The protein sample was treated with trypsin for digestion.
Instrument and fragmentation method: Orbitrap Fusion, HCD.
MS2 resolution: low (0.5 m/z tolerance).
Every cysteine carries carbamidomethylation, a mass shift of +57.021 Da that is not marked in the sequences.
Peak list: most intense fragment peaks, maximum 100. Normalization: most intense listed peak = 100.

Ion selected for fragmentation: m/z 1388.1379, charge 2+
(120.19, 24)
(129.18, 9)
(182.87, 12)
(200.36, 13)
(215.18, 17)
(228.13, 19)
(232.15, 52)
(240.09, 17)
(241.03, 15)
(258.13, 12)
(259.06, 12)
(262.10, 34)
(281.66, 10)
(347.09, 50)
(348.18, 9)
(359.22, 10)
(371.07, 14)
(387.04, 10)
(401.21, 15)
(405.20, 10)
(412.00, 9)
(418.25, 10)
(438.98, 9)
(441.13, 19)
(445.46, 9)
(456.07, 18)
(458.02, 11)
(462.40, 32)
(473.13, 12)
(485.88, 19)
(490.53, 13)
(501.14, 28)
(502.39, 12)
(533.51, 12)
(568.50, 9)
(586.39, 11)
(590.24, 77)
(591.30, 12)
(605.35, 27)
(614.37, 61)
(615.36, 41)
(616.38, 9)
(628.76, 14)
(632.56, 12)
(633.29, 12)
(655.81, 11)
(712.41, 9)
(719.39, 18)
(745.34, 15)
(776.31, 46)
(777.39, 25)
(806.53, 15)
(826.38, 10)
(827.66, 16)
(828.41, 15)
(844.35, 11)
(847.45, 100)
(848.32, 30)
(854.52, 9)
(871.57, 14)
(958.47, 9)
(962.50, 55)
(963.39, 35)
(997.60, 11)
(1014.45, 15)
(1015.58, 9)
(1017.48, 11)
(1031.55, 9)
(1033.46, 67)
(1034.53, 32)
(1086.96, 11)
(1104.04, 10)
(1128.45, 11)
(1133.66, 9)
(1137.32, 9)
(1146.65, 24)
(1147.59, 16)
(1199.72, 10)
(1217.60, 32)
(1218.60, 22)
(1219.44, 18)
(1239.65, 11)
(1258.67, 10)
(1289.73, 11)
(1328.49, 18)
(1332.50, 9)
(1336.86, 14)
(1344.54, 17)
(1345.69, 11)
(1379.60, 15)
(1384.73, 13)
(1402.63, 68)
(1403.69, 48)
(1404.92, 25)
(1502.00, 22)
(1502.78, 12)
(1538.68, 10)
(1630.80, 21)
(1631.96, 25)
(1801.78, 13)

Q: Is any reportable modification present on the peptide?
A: No reportable modification.

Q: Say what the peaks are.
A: 120.19 [imm. F], 215.18 [y2-NH3], 232.15 [y2], 240.09 [b2-H2O], 258.13 [b2], 347.09 [y3], 405.20 [b3], 462.40 [y4], 501.14 [b4-H2O], 533.51 [y5], 590.24 [y6], 591.30 [y6 isotope], 614.37 [b5-H2O], 632.56 [b5], 719.39 [y7], 776.31 [y8], 777.39 [y8 isotope], 844.35 [b7-H2O], 847.45 [y9], 848.32 [y9 isotope], 958.47 [b8-NH3], 962.50 [y10], 963.39 [y10 isotope], 1014.45 [b9-H2O], 1033.46 [y11], 1034.53 [y11 isotope], 1128.45 [b10-NH3 or y12-H2O], 1146.65 [y12], 1147.59 [y12 isotope], 1217.60 [y13], 1218.60 [y13 isotope], 1384.73 [y15-H2O], 1402.63 [y15], 1403.69 [y15 isotope], 1630.80 [y17], 1631.96 [y17 isotope]

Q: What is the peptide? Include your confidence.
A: EQFNLDDLGLEVGQALADAGEGADDRG (confidence 99%)

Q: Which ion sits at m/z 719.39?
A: The peak at m/z 719.39 is the ion y7, which here means the last 7 residues (EGADDRG), charge 1+.